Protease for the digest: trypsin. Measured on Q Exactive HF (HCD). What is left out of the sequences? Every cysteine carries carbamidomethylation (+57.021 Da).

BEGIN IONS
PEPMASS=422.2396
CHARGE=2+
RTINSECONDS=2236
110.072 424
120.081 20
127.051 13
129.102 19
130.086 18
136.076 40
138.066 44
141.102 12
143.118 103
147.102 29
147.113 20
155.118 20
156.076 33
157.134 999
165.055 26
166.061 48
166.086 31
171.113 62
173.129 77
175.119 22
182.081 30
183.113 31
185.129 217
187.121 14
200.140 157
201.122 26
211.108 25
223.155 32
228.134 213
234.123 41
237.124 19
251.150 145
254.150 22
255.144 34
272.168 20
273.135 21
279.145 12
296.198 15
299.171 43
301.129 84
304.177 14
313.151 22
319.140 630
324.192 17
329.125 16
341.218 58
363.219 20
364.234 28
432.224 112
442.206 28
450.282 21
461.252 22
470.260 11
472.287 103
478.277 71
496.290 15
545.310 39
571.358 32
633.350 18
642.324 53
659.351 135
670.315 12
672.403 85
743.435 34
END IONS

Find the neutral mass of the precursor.
842.465 Da, found by subtracting 1.00728 from the m/z and multiplying the difference by 2.

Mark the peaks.
157.13 [a2], 319.14 [y2], 110.07 [immonium H], 185.13 [b2], 228.13 [internal-LN], 200.14 [internal-LN-CO], 251.15 [internal-IH], 659.35 [y5], 432.22 [y3], 301.13 [y2-H2O], 478.28 [internal-NIIH], 341.22 [internal-LNI], 642.32 [y5-NH3], 299.17 [b3], 136.08 [immonium Y], 545.31 [y4], 223.16 [internal-IH-CO], 182.08 [y1], 364.23 [internal-IIH]

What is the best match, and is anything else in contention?
ALNIIHY (confidence 0.98)

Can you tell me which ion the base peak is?
Assignment for m/z 157.134: a2, i.e. the first 2 residues (AL), charge 1+, minus CO.